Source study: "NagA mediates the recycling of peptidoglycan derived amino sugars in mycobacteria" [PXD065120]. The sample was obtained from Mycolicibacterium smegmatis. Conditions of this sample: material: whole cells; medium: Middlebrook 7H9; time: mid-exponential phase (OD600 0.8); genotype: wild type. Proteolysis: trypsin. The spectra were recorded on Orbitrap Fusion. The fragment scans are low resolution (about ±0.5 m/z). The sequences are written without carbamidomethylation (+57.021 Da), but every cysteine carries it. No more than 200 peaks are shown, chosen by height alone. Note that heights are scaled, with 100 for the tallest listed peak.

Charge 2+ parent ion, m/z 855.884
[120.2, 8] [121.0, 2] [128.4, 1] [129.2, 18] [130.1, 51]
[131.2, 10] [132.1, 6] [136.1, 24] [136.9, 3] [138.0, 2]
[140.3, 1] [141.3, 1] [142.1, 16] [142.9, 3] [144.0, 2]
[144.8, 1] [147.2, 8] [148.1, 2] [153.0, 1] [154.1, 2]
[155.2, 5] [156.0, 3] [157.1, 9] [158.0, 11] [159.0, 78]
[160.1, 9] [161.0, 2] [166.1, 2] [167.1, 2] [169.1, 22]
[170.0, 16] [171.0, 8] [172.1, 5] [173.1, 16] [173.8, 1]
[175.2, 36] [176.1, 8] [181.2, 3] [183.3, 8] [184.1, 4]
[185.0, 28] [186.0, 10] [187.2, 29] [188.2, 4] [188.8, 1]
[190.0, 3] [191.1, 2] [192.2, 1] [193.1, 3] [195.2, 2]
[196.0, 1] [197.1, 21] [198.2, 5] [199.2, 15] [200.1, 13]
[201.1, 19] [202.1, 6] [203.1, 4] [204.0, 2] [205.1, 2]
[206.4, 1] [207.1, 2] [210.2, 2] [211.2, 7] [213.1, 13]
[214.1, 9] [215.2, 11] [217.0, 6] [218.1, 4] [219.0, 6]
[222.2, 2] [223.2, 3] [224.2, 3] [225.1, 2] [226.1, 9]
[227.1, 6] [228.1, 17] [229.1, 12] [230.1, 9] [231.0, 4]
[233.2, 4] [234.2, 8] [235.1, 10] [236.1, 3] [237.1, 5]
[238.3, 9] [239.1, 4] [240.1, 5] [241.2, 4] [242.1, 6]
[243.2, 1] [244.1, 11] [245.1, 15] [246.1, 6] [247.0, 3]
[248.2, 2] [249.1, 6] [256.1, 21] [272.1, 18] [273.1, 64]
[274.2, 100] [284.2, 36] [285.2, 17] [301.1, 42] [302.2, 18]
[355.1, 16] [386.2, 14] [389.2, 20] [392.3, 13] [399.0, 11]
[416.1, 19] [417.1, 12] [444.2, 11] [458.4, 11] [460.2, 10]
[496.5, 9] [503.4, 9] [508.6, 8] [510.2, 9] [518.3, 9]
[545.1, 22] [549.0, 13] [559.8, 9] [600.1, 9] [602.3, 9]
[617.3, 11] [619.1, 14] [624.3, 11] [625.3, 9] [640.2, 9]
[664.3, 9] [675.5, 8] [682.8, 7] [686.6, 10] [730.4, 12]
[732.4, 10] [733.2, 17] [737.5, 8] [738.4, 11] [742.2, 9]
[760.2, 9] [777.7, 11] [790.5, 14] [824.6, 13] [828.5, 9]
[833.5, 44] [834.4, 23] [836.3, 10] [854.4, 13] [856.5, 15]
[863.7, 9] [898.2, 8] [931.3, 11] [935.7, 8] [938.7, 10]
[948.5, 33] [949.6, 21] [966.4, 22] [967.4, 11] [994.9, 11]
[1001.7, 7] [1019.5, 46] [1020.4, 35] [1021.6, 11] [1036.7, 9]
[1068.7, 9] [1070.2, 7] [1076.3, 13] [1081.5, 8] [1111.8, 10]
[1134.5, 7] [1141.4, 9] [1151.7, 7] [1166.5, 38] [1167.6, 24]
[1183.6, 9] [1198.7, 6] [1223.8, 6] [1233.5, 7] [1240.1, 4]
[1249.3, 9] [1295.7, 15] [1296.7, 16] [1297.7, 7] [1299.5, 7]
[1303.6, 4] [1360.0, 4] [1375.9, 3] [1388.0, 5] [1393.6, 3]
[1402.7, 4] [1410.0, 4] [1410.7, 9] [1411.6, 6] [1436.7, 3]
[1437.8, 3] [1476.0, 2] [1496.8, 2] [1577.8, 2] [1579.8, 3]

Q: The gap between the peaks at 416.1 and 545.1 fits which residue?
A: Observed difference: 129.0. Matching residue: glutamate (E). Residue mass: 129.0.

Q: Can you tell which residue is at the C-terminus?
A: Arginine [R].

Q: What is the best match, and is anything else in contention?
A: NWDEFADTLTEDVR (high)

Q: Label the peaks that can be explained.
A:
y1: 175.2
y2: 274.2
y3: 389.2
y4: 518.3
y6: 732.4
y7: 833.5
y8: 948.5
y9: 1019.5
y9++: 510.2
y10: 1166.5
y11: 1295.7
y12: 1410.7
b2: 301.1
b3: 416.1
b4: 545.1
y5-NH3: 602.3
y12-NH3: 1393.6
b2-NH3: 284.2
b3-NH3: 399.0
a2: 273.1
a5: 664.3
imm. F: 120.2
imm. W: 159.0
y7 M+1: 834.4
y8 M+1: 949.6
y9 M+1: 1020.4
y10 M+1: 1167.6
y12 M+1: 1411.6

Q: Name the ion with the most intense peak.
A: You are looking at y2 at m/z 274.2, which corresponds to the last 2 residues (VR), charge 1+.